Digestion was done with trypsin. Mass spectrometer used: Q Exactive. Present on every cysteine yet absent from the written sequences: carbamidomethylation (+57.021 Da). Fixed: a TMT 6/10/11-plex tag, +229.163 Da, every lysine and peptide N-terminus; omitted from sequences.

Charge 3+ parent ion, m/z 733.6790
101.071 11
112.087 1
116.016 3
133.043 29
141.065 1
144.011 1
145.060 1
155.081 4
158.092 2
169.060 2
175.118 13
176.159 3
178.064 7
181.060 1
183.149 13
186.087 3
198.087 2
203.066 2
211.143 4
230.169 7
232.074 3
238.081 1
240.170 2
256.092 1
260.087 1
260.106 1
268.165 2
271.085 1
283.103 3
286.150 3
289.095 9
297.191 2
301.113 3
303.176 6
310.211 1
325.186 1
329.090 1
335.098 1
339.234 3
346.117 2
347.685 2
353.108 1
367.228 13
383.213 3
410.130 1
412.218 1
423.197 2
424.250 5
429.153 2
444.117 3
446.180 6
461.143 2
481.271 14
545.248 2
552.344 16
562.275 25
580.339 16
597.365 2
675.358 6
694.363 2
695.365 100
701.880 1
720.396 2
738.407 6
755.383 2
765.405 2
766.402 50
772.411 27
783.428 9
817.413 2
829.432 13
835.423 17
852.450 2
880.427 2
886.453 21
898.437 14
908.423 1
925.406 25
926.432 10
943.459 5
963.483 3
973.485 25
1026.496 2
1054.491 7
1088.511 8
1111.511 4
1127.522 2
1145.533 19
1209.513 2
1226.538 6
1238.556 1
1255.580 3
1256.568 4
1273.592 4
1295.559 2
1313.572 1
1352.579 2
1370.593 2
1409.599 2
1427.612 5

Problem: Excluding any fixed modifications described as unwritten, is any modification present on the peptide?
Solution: Nope.

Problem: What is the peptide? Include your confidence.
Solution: HGGVDACQGDSGGPIVCQR, 99%

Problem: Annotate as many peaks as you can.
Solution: 695.365 b_5, 766.402 b_6, 133.043 immonium C(cam), 772.411 y_6, 562.275 y_4, 973.485 y_9, 886.453 y_8, 1145.533 y_11, 580.339 b_4, 552.344 a_4, 481.271 b_3, 898.437 a_7, 183.149 PI-CO internal, 175.118 y_1, 829.432 y_7, 367.228 b_1, 101.071 immonium Q, 926.432 b_7, 289.095 CQ internal, 1088.511 y_10, 1054.491 b_8, 230.169 intact tag, 1226.538 b_10, 738.407 a_6, 303.176 y_2, 446.180 y_3-NH3, 675.358 y_5, 424.250 b_2, 1427.612 b_13, 1111.511 b_9, 155.081 GP internal, 211.143 PI internal, 1273.592 y_12, 1256.568 y_12-NH3, 286.150 y_2-NH3, 1255.580 y_12-H2O, 301.113 QGD internal, 339.234 a_1, 232.074 AC internal, 186.087 QG internal, 1127.522 y_11-H2O, 461.143 CQGD internal, 158.092 y_1-NH3, 1209.513 b_10-NH3, 545.248 y_4-NH3, 1352.579 b_12-H2O, 1295.559 b_11-H2O, 1026.496 a_8, 755.383 y_6-NH3, 268.165 GPI internal, 203.066 DS internal, 346.117 CQG internal, 1409.599 b_13-H2O, 1370.593 b_12, 908.423 b_7-H2O, 260.087 GDS internal, 1313.572 b_11, 325.186 GGPI internal, 112.087 immonium R-NH3, 260.106 VC internal, 310.211 PIV internal, 145.060 SG internal

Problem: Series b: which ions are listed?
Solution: b1, b2, b3, b4, b5, b6, b7, b8, b9, b10, b11, b12 and b13.

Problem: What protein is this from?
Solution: Peptidase S1 domain-containing protein (NEMVEDRAFT_v1g124911, A7SNJ9), residues 177 to 195.

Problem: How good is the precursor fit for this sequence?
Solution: Since the calculated m/z is 733.6793, the error works out to -0.4 ppm.